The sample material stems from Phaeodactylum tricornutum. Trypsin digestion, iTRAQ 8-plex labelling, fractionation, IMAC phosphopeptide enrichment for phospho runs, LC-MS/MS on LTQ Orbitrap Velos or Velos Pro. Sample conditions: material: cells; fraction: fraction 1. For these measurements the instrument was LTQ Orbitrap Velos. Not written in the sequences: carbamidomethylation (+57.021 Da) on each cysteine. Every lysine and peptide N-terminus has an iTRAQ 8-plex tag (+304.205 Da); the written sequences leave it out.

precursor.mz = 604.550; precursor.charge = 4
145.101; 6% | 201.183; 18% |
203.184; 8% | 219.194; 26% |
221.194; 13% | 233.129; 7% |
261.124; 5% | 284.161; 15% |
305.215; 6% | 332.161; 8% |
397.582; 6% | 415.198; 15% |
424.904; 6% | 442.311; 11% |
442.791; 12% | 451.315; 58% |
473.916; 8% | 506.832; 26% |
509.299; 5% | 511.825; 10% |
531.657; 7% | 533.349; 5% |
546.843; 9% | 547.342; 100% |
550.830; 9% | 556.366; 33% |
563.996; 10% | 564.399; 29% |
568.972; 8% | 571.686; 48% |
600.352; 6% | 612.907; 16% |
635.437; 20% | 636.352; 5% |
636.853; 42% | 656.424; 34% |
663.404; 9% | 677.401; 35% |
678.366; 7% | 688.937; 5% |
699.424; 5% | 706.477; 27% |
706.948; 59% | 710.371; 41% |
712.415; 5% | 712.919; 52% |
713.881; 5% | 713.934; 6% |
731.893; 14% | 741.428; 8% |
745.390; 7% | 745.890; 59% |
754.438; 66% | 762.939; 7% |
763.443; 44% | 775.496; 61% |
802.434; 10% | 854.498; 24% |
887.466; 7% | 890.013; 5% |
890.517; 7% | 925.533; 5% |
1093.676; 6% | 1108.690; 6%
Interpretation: Y(ph)M(ox)AES(ph)ELVEKK [0.99]
Modified residues: phosphorylation on Y1, oxidation on M2 and phosphorylation on S5; Calculated monoisotopic mass: 2414.1974 Da; Explained intensity: 12%; Cleavages seen: 5 of 10
Peaks accounted for:
145.101; 6% <?> | 201.183; 18% <?> |
203.184; 8% <?> | 219.194; 26% <?> |
221.194; 13% <?> | 233.129; 7% <?> |
261.124; 5% <?> | 284.161; 15% <?> |
305.215; 6% <tag ion> | 332.161; 8% <?> |
397.582; 6% <?> | 415.198; 15% <?> |
424.904; 6% <?> | 442.311; 11% <y2++> |
442.791; 12% <?> | 451.315; 58% <y1+> |
473.916; 8% <?> | 506.832; 26% <y3++> |
509.299; 5% <?> | 511.825; 10% <?> |
531.657; 7% <?> | 533.349; 5% <?> |
546.843; 9% <?> | 547.342; 100% <?> |
550.830; 9% <?> | 556.366; 33% <y4++> |
563.996; 10% <?> | 564.399; 29% <?> |
568.972; 8% <?> | 571.686; 48% <?> |
600.352; 6% <?> | 612.907; 16% <y5++> |
635.437; 20% <?> | 636.352; 5% <?> |
636.853; 42% <?> | 656.424; 34% <?> |
663.404; 9% <?> | 677.401; 35% <?> |
678.366; 7% <?> | 688.937; 5% <?> |
699.424; 5% <?> | 706.477; 27% <?> |
706.948; 59% <?> | 710.371; 41% <?> |
712.415; 5% <?> | 712.919; 52% <?> |
713.881; 5% <?> | 713.934; 6% <?> |
731.893; 14% <?> | 741.428; 8% <?> |
745.390; 7% <?> | 745.890; 59% <?> |
754.438; 66% <?> | 762.939; 7% <?> |
763.443; 44% <?> | 775.496; 61% <?> |
802.434; 10% <?> | 854.498; 24% <?> |
887.466; 7% <?> | 890.013; 5% <?> |
890.517; 7% <?> | 925.533; 5% <?> |
1093.676; 6% <?> | 1108.690; 6% <?>